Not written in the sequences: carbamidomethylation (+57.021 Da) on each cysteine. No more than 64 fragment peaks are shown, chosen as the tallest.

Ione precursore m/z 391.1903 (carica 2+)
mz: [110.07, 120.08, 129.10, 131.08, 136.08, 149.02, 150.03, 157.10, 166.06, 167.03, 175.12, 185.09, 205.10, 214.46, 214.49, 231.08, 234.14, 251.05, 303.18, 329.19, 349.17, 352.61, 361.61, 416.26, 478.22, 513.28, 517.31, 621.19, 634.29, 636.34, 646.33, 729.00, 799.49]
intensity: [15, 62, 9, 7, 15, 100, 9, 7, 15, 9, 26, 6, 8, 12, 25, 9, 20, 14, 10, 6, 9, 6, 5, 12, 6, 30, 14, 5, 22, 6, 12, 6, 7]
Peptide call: FGVEDSK
Confidence in the match: high
Other possibilities: -
Modifications: none; Formula: C34H52N8O13; Share of listed intensity explained: 26%; Cleavages seen: 5 of 6; Precursor neutral mass: 780.366 Da; Order taken from the database: S6-K7
Peak annotations: 234.14 is y2, 349.17 is y3, 478.22 is y4, 634.29 is y6, 205.10 is b2, 129.10 is y1-H2O, 120.08 is imm F

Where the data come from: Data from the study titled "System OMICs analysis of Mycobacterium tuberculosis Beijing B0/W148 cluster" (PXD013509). The biological material was derived from Mycobacterium tuberculosis. Digested with trypsin. Measurements were performed with Q Exactive as the instrument.